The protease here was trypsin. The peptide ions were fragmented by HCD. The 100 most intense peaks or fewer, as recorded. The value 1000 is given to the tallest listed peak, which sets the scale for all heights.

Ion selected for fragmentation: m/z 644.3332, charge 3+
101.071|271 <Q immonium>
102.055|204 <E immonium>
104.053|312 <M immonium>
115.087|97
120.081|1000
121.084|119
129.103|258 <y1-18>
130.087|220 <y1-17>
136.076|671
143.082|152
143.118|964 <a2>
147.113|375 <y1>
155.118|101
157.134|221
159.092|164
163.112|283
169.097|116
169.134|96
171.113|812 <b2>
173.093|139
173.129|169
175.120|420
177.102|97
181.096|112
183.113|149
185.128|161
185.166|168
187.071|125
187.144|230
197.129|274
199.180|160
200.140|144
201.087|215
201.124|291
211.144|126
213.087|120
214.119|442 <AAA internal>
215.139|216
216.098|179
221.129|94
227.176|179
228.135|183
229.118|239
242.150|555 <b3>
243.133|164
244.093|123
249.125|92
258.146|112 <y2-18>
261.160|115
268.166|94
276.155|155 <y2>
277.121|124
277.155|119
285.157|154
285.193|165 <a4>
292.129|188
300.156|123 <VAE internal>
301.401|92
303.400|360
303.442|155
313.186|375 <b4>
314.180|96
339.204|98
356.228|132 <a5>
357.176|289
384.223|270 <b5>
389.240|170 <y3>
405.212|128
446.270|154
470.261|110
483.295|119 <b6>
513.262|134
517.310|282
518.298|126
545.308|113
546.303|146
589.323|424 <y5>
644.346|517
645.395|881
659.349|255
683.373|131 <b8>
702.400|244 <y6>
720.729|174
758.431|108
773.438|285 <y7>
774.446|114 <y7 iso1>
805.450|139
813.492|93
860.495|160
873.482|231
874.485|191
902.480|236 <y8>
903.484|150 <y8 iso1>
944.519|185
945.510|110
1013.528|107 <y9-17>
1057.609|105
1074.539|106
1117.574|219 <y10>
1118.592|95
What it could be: {"AVAAAVAEMSQEAIAELEK": "99%"}
Elemental formula: C82H139N21O30S | Monoisotopic mass: 1929.9717 Da | Share of listed intensity explained: 36% | Bonds covered: 14 of 18 | Neutral mass: 1929.978 Da | Order not shown by the fragments: A1-V2, A7-E8, S10-Q11, A15-E16